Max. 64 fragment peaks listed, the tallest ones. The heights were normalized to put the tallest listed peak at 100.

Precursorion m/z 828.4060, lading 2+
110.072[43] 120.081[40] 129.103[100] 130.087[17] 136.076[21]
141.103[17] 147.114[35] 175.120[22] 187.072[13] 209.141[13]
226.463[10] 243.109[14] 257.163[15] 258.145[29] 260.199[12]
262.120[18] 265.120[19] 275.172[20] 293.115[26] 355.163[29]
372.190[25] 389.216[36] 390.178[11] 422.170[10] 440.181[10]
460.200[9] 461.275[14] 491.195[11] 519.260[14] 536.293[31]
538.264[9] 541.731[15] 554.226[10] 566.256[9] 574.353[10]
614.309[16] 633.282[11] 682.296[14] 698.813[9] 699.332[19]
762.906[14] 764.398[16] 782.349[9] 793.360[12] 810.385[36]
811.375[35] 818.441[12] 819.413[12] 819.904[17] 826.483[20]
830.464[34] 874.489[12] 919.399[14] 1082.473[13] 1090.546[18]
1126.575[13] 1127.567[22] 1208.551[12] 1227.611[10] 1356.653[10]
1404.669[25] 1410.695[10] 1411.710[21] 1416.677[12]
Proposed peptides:
1. GEIEHSEHYLSNLK (confident, 99%)
Mods: none | Formula: C72H110N20O25 | Calculated monoisotopic mass: 1654.7951 Da | Precursor mass error: +1.4 ppm | Share of listed intensity explained: 36% | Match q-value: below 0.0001 | Order not shown by the fragments: G1-E2, S6-E7, S11-N12
Peak assignments: 110.072 -> immonium H | 129.103 -> y1-H2O+ | 130.087 -> y1-NH3+ | 136.076 -> immonium Y | 147.114 -> y1+ | 187.072 -> b2+ | 260.199 -> y2+ | 460.200 -> b8++ | 461.275 -> y4+ | 538.264 -> a5+ | 541.731 -> b9++ | 566.256 -> b5+ | 574.353 -> y5+ | 614.309 -> y10++ | 698.813 -> b12++ | 819.413 -> precursor-H2O++ | 819.904 -> precursor-NH3++ | 874.489 -> y7+ | 919.399 -> b8+ | 1082.473 -> b9+ | 1090.546 -> y9+ | 1227.611 -> y10+ | 1356.653 -> y11+

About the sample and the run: The digesting enzyme was trypsin. Fragmentation mode: HCD.